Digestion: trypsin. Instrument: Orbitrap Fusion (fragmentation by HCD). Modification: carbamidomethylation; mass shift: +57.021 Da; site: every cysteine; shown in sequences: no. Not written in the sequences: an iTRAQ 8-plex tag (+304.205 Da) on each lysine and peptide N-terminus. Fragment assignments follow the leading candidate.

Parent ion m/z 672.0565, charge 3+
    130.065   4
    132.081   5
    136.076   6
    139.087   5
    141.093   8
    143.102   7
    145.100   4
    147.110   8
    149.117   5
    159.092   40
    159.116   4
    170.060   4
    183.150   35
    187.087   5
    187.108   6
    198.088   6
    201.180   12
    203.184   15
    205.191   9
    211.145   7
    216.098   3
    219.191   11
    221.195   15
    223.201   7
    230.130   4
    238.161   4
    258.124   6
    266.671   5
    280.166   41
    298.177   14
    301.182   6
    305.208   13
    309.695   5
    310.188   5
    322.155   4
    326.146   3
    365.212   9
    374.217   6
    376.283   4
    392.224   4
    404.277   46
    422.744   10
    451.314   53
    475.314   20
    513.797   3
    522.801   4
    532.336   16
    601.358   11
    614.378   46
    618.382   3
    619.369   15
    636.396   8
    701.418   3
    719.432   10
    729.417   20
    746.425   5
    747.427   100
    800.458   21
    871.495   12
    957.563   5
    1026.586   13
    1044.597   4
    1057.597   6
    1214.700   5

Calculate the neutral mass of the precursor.
2013.148 Da, i.e. (m/z − 1.00728) × 3.

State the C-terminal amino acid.
K, that is, lysine.

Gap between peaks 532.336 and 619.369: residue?
That is a gap of 87.033, so it matches serine (S) (residue mass 87.032).

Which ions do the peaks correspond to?
y1 +K at 451.314; y2 +Y at 614.378; y3 +W at 800.458; y4 +A at 871.495; y6 +SV at 1057.597; b1 +V at 404.277; b2 +A at 475.314; b3 +G at 532.336; b4 +S at 619.369; b5 +Q at 747.427; b7 +PI at 957.563; b8 +S at 1044.597; b10 +VA at 1214.700; y3-NH3²⁺ at 392.224; b4-H2O at 601.358; b5-H2O at 729.417; b8-H2O at 1026.586; a1 at 376.283; a5 at 719.432; int PI-CO at 183.150; int SV at 187.108; int SQ-H2O at 198.088; int PI at 211.145; int SQ at 216.098; int AW-CO at 230.130; int AW at 258.124; int PIS-H2O at 280.166; int PIS at 298.177; imm Y at 136.076; imm W at 159.092

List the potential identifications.
VAGSQPISVAWYK - near certain, 99%

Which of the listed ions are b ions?
b1, b2, b3, b4, b5, b7, b8 and b10.

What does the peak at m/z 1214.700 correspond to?
The m/z 1214.700 peak is b10, meaning the first 10 residues (VAGSQPISVA), charge 1+.

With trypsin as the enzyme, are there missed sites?
The peptide contains none.

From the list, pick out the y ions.
y1, y2, y3, y4 and y6.